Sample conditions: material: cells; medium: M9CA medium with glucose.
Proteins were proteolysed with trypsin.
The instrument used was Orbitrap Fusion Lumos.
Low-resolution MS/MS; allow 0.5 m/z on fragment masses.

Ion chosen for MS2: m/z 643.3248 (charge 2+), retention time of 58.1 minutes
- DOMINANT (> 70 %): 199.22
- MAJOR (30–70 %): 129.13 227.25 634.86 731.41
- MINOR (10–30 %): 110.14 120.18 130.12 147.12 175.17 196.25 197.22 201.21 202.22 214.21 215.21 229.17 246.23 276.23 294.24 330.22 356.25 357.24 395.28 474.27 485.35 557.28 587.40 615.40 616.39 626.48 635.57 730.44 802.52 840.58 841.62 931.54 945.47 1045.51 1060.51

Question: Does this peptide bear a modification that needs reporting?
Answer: No modifications to list.

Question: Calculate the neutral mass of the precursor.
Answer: 1284.635 Da; that is (m/z − 1.00728) times 2.

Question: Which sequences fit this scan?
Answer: QLSNIDGYTFK
Estimated probability: 0.99

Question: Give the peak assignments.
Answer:
147.12: y1
294.24: y2
395.28: y3
615.40: y5
730.44: y6
129.13: y1-18
276.23: y2-18
214.21: a2
120.18: F immonium

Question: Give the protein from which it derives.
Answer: Uncharacterized protein (SPN3US_0126, G5DEL9), residues 19 to 29.

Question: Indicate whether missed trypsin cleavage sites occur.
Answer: The peptide contains none.

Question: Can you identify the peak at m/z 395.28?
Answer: It is y3 at m/z 395.28: the last 3 residues (TFK), charge 1+.

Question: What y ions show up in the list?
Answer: y1, y2, y3, y5 and y6.